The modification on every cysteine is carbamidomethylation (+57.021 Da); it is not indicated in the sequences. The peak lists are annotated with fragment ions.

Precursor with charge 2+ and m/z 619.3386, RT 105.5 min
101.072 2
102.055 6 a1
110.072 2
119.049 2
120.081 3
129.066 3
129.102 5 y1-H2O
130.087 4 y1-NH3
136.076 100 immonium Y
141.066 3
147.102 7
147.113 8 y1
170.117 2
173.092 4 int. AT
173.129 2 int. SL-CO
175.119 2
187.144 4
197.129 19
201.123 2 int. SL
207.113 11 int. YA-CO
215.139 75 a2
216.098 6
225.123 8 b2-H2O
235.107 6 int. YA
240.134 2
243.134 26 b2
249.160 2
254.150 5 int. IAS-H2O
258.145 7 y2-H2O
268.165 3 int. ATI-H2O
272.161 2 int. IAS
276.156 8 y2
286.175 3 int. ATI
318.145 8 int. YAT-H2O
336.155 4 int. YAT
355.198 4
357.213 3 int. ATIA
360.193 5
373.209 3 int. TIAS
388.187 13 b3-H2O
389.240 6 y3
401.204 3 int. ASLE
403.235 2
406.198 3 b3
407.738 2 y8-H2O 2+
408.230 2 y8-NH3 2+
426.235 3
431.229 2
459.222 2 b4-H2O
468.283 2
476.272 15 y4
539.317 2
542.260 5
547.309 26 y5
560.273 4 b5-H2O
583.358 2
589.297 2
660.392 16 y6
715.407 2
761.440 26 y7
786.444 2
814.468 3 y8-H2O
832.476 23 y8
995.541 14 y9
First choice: ELYATIASLEK
How sure: 0.99
Mods: none
Chemical formula: C56H92N12O19
Calculated mass: 1236.6602 Da
Share of listed intensity explained: 84%
Backbone bonds with an ion: 9 of 10
Protein: Uncharacterized protein (CHLRE_04g217914v5, A0A2K3DTF4)
Position in protein: 894-904
Taxon: Chlamydomonas reinhardtii

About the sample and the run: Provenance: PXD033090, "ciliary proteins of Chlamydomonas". The origin of the sample is Chlamydomonas reinhardtii. Recorded for this sample: strain: 21gr (CC-1690, mt+); genotype: wild type; material: cilia. Protease: trypsin. MS2 spectra: HCD, acquired on Q Exactive HF.